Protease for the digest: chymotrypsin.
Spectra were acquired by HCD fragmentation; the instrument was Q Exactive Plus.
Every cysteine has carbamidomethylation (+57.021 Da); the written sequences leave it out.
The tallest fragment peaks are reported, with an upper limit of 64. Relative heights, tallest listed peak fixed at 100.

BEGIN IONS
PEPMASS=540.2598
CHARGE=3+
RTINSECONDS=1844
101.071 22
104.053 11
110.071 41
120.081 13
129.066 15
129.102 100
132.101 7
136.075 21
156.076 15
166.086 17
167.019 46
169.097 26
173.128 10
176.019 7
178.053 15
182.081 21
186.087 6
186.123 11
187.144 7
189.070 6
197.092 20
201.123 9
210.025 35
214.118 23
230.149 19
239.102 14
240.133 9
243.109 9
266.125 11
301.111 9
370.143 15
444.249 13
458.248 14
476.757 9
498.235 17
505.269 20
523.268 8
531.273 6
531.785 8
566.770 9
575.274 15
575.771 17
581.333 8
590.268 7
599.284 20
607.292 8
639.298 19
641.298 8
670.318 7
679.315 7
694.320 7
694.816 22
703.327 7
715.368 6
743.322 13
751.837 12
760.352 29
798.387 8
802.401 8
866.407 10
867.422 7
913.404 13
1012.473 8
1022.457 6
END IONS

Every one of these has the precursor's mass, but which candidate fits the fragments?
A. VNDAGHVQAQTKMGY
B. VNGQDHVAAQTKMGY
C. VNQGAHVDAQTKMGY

The answer is C. b and y ions that find a matching peak: 9 for A, 9 for B and 14 for C.

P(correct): 0.99
Interpreted peaks:
182.081 y1+
239.102 y2+
370.143 y3+
498.235 y4+
599.284 y5+
798.387 y7+
913.404 y8+
1012.473 y9+
575.274 y10++
639.298 y12++
703.327 y13++
760.352 y14++
214.118 b2+
607.292 b6+
694.320 y13-H2O++
694.816 y13-NH3++
751.837 y14-NH3++
197.092 b2-NH3+
590.268 b6-NH3+
186.123 a2+
266.125 int(GAH)
101.071 immonium Q
104.053 immonium M
110.071 immonium H
136.075 immonium Y
575.771 y10++ iso1